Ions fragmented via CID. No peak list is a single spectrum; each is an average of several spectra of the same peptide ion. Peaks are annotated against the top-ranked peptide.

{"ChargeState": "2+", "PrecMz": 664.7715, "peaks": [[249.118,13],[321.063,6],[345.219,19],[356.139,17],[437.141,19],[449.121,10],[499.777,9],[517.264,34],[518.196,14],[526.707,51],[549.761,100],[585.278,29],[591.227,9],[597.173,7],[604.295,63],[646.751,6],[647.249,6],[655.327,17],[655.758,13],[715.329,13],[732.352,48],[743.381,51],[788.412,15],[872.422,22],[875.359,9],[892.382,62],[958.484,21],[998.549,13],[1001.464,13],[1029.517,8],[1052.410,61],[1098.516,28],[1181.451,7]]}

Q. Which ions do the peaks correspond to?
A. y6 at 604.295, y8 at 892.382, y9 at 1052.410, y9^2 at 526.707, y7 at 732.352, y5 at 517.264, b3 at 437.141, y3 at 345.219, y9-17^2 at 518.196, a2 at 249.118, precursor-18^2 at 655.758, y7-17 at 715.329, internal C(+57.02)C(+57.02)Q at 449.121, y10^2 at 591.227, y8-17 at 875.359, y10 at 1181.451, b4 at 597.173, internal C(+57.02)C(+57.02) at 321.063

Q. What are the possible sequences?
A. FEC(+57.02)C(+57.02)QSGDGLR (prob. 99%)

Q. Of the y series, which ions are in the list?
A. y3, y5, y6, y7, y8, y9 and y10.

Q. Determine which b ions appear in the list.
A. b3 and b4.

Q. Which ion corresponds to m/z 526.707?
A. The ion y9^2 gives the peak at m/z 526.707; it corresponds to the last 9 residues (CCQSGDGLR), charge 2+.